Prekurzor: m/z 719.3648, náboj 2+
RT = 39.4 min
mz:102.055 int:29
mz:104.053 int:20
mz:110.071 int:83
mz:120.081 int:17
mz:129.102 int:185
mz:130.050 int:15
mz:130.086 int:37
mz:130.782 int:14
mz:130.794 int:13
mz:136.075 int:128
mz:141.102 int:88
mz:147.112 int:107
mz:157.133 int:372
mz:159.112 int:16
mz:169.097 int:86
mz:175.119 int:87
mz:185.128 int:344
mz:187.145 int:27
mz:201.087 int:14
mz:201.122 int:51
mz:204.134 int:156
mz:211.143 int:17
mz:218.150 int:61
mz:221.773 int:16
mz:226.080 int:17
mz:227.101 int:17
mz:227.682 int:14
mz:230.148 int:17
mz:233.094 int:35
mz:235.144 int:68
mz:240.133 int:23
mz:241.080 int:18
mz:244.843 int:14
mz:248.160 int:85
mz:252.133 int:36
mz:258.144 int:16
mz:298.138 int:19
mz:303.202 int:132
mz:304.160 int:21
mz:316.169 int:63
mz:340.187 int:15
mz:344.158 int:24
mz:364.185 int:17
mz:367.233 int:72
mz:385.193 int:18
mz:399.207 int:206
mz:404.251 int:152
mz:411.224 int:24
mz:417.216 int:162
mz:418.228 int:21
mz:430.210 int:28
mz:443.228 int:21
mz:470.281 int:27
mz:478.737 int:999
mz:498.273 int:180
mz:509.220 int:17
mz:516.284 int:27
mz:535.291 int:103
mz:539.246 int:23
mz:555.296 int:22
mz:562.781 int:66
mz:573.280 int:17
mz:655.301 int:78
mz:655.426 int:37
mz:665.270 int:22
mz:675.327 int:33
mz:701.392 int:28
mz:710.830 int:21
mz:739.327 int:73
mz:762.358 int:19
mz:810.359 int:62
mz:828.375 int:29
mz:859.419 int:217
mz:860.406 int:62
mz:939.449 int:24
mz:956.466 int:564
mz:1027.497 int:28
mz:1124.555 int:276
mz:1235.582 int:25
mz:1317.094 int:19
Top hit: AIEPAPPSQEAEAK (0.99)
PTMs: none
Formula: C62H100N16O23
Matched intensity: 59%
Taxon: Mus musculus
Observed mass: 1436.715 Da
Cleavage: one end was not made by the enzyme
Order taken from the database: A1-I2, Q9-E10, A11-E12
What each peak is: 478.74: y9 2+ | 956.47: y9 | 157.13: a2 | 185.13: b2 | 1124.56: y11 | 859.42: y8 | 129.10: y1-H2O | 147.11: y1 | 141.10: internal PA-CO | 169.10: internal PA | 562.78: y11 2+ | 218.15: y2 | 201.12: y2-NH3 | 130.09: y1-NH3 | 675.33: y6 | 102.06: immonium E | 1027.50: y10 | 430.21: y8 2+ | 1235.58: y12-H2O | 939.45: y9-NH3 | 411.22: b4 | 539.25: internal PPSQE | 418.23: y4 | 298.14: internal EPA | 762.36: y7 | 227.10: internal EP | 340.19: internal IEP | 201.09: internal EA

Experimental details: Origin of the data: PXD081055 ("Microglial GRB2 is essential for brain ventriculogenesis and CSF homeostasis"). Sample species: Mus musculus. The sample: material: whole brain; genotype: microglia-specific Grb2 knockout (Cx3cr1-Cre Grb2 fl/fl); health: hydrocephalus. Cleaved with trypsin. MS/MS on Q Exactive Plus, fragmentation by HCD.